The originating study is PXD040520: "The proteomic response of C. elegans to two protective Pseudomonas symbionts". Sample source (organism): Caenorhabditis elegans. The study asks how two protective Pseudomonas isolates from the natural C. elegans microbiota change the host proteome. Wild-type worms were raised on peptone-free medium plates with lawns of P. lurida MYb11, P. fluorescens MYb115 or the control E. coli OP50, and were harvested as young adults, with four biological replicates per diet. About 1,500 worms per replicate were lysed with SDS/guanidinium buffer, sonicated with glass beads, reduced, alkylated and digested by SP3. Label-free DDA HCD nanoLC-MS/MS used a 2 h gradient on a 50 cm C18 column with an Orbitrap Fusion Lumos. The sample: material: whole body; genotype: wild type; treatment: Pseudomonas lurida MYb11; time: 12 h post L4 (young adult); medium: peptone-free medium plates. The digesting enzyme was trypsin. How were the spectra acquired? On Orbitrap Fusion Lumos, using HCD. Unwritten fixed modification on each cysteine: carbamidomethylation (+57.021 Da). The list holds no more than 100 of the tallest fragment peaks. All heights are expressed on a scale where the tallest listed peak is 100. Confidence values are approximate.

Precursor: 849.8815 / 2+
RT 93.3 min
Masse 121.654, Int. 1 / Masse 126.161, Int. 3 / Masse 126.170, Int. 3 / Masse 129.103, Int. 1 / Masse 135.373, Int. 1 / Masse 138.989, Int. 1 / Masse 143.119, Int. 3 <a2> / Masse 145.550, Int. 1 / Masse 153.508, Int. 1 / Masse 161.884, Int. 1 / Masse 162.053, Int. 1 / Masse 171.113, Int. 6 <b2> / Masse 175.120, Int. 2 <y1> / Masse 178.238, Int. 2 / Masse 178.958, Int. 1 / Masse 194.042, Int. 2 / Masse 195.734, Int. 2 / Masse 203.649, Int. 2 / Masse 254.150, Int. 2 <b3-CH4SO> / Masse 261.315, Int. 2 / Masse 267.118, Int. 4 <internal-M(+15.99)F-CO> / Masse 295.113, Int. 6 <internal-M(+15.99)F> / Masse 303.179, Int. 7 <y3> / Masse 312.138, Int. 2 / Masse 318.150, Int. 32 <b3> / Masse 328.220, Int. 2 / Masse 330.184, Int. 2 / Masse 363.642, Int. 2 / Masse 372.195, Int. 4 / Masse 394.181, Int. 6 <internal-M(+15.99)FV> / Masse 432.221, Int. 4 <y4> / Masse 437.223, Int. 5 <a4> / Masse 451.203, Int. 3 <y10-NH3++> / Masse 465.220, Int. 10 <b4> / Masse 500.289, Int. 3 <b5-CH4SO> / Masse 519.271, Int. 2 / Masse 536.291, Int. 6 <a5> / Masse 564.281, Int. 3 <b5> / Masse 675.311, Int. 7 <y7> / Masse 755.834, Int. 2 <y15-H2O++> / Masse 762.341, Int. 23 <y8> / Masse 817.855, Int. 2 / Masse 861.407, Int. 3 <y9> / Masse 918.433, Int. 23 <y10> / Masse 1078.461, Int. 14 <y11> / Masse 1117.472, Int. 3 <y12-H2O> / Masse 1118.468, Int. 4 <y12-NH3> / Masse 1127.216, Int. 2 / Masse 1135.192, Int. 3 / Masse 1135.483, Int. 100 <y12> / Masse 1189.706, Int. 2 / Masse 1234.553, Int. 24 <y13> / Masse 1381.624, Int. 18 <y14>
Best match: GIM(+15.99)FVGCGVSGGEEGAR
Match confidence: near certain
Modified residues: oxidation on M3 | Elemental formula: C69H111N21O25S2 | Monoisotopic mass: 1697.7501 Da | Mass error: -1.0 ppm | Bonds covered: 12 of 16 | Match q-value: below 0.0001 | Source protein: 6-phosphogluconate dehydrogenase, decarboxylating (T25B9.9, Q17761) | Position in protein: 120-136 | Organism: Caenorhabditis elegans | Precursor neutral mass: 1697.748 Da | Order not fixed by the main ion series: G1-I2, G11-E13, G15-A16